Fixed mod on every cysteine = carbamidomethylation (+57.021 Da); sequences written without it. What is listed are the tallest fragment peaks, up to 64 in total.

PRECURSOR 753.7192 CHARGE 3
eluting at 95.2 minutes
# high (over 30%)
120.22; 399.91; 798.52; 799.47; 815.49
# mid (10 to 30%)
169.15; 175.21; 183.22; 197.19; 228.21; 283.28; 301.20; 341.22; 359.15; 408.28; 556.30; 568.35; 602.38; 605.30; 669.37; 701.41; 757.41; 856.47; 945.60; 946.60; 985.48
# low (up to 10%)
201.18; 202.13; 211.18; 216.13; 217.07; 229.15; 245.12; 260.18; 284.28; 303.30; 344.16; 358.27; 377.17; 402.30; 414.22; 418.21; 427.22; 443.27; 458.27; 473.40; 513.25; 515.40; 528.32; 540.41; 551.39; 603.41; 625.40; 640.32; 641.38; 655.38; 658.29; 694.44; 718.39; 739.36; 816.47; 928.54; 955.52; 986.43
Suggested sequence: NSVIDEVVVCDTIPLTDEIK
Confidence: about even
Runners-up: NSVIDEVVVCDTIPLSEEIK (about even)
Precursor neutral mass: 2258.136 Da
Assignments for the first candidate: 202.13: b2, 260.18: y2, 301.20: b3, 303.30: y5^2, 408.28: y7^2, 414.22: b4, 515.40: y9^2, 605.30: y5, 640.32: b6-H2O, 658.29: b6, 701.41: y6-NH3, 718.39: y6, 739.36: b7-H2O, 757.41: b7, 798.52: y7-NH3, 799.47: y7-NH3 iso1, 815.49: y7, 816.47: y7 iso1, 856.47: b8, 928.54: y8, 955.52: b9

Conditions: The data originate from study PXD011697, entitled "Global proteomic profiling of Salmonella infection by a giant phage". The sample: organism: Salmonella enterica serovar Typhimurium; material: cells; medium: M9CA medium with glucose. The protein sample was treated with trypsin for digestion. Spectra from Orbitrap Fusion Lumos. MS2 resolution: low (0.5 m/z tolerance).